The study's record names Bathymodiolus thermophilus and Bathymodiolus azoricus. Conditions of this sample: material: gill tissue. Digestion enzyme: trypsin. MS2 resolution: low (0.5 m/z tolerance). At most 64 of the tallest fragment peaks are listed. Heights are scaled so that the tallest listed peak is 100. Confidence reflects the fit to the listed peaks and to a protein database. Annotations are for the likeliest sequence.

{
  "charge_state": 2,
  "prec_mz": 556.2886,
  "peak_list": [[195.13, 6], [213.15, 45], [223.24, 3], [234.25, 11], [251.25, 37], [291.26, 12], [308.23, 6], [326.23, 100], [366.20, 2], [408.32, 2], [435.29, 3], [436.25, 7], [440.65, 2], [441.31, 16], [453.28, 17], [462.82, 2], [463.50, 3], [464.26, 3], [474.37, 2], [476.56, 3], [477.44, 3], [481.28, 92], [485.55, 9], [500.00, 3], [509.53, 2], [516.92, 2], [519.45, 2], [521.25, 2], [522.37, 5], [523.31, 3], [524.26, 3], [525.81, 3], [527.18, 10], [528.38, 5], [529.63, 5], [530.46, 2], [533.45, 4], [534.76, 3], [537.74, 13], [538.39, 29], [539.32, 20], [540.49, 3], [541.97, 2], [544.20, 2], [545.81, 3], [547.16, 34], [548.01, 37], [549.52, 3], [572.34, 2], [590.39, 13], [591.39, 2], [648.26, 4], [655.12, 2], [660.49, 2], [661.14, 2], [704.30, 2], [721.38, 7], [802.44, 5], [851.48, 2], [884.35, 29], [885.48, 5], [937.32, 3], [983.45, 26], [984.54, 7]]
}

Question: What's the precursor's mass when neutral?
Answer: Neutral mass: 1110.563 Da; formula: (m/z − 1.00728) × 2.

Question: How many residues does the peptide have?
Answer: 9 amino acid residues.

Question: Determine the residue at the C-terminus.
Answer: Lysine, symbol K.

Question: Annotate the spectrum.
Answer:
b4 522.37
prec-18^2 547.16
y5-18 572.34
y5 590.39
y6-17 704.30
y6 721.38
b7 851.48
y7 884.35
y7 isotope 885.48
y8 983.45
y8 isotope 984.54

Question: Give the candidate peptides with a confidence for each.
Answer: KVYMPMTNK
Confidence in the match: 95%

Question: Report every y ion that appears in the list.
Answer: y5, y6, y7 and y8.

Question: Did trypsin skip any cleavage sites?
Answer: The number of missed sites is 1: after K1.

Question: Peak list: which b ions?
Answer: b4 and b7.

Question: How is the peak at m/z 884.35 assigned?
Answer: What appears at m/z 884.35 is y7, namely the last 7 residues (YMPMTNK), charge 1+.